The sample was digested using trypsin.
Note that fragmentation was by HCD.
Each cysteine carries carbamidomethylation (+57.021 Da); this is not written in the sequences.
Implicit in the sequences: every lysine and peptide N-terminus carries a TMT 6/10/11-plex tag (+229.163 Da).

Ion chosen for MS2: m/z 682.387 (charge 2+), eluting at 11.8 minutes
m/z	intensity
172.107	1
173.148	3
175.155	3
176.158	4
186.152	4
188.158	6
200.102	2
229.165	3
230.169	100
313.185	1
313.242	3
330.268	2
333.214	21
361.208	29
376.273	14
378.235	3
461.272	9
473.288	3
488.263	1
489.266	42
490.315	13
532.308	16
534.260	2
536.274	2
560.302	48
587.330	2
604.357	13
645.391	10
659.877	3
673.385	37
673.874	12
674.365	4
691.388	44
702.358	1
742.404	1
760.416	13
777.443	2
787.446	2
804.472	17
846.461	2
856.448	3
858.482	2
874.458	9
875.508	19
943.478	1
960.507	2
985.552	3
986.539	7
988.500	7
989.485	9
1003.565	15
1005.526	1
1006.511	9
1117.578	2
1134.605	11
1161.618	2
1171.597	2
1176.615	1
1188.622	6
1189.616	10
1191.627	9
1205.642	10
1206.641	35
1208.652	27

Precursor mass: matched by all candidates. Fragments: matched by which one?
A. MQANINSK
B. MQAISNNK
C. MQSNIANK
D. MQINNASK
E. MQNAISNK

Select B (MQAISNNK).

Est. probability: 0.99
Fragment matches: 172.107 is internal QA-CO, 200.102 is internal QA, 230.169 is whole tag, 313.185 is internal QAI, 333.214 is a1, 361.208 is b1, 376.273 is y1, 461.272 is a2, 473.288 is y2-NH3, 489.266 is b2, 490.315 is y2, 532.308 is a3, 560.302 is b3, 587.330 is y3-NH3, 604.357 is y3, 645.391 is a4, 673.385 is b4, 673.874 is prec-NH3++, 674.365 is y4-NH3, 691.388 is y4, 742.404 is b5-H2O, 760.416 is b5, 787.446 is y5-NH3, 804.472 is y5, 846.461 is a6, 856.448 is b6-H2O, 858.482 is y6-NH3, 874.458 is b6, 875.508 is y6, 960.507 is a7, 985.552 is y7-H2O, 986.539 is y7-NH3, 988.500 is b7, 1003.565 is y7